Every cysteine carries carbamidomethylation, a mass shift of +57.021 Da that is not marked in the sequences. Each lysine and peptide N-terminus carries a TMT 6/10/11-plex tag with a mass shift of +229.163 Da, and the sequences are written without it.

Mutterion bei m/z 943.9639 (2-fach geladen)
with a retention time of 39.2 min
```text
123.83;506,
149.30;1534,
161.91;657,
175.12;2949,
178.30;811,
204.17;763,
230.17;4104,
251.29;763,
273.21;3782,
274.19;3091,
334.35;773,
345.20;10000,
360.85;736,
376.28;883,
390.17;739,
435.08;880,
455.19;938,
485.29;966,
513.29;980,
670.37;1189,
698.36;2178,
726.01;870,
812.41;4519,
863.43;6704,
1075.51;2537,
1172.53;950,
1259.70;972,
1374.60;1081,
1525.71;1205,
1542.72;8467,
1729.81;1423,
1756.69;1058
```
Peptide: DPAGQNPDNQFAEVR (confidence 99%)
Calculated mass: 1885.9121 Da
Mass error: +0.6 ppm
Backbone bonds with an ion: 7 of 14
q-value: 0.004
Source protein: Melatonin-related receptor (Gpr50, O88495)
Residues: 228-242
Neutral mass: 1885.913 Da
Residues whose order the peaks leave open: P2-A3, G4-Q5, P7-D8, N9-E13
Fragment matches: 175.12 y_1, 230.17 whole tag, 274.19 y_2, 345.20 b_1, 390.17 int(NQF), 455.19 int(QNPD), 485.29 a_3, 513.29 b_3, 698.36 b_5, 812.41 b_6, 863.43 y_7, 1075.51 y_9, 1172.53 y_10-NH3, 1525.71 y_14-NH3, 1542.72 y_14

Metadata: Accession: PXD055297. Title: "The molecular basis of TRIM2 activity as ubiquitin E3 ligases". Species listed for the study: Homo sapiens and Mus musculus. Recorded for this sample: method: TMT isobaric labelling, high pH reversed-phase fractionation, nanoLC-MS/MS DDA; fraction: fraction 3. The digestion used trypsin. Tandem mass spectra were obtained by HCD.